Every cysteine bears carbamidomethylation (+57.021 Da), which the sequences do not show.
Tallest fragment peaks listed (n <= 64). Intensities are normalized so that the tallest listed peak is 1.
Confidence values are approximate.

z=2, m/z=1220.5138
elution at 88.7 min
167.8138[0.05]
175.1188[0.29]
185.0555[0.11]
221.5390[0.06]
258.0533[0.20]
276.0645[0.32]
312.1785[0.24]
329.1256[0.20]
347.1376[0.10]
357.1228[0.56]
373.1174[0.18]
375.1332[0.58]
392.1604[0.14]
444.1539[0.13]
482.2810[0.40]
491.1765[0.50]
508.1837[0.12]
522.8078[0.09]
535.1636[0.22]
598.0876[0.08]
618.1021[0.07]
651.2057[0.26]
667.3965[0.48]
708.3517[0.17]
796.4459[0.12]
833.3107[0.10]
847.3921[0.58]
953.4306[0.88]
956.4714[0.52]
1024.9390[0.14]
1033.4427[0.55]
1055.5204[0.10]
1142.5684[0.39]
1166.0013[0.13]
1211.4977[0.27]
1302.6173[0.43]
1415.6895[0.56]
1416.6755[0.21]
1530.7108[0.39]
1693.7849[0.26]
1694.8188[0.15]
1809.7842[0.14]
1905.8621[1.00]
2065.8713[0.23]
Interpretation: [Formyl]-CSVCPDYDLCSVCEGKGLHR, high
Modifications: formylation on the N-terminus
Theoretical neutral mass: 2439.0076 Da
Matched intensity: 84%
Neutral mass: 2439.013 Da
Stretches of unproven order: C1-S2, P5-D6, G15-K16, G17-L18
Explained peaks: y_1 (175.1188) | b_2-H2O (258.0533) | b_2 (276.0645) | y_2 (312.1785) | a_3 (347.1376) | b_3-H2O (357.1228) | int. CPD (373.1174) | b_3 (375.1332) | y_4 (482.2810) | int. PDYD (491.1765) | b_4 (535.1636) | y_6 (667.3965) | y_12^2 (708.3517) | y_7 (796.4459) | y_14^2 (847.3921) | y_16^2 (953.4306) | y_8 (956.4714) | y_17-NH3^2 (1024.9390) | y_17^2 (1033.4427) | y_9 (1055.5204) | y_10 (1142.5684) | p-H2O^2 (1211.4977) | y_11 (1302.6173) | y_12 (1415.6895) | y_13 (1530.7108) | y_14 (1693.7849) | y_16 (1905.8621) | y_17 (2065.8713)

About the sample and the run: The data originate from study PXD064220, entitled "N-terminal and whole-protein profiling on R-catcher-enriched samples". The sample: organism: Homo sapiens; material: cell line lysate, R-catcher-enriched proteins; treatment: R-catcher pull-down (N-terminal arginylation binder); extract: whole-protein tryptic digest, high-pH RPLC fractionated; fraction: high-pH fraction 02. Proteolysis was carried out with trypsin. These are HCD spectra acquired on Q Exactive.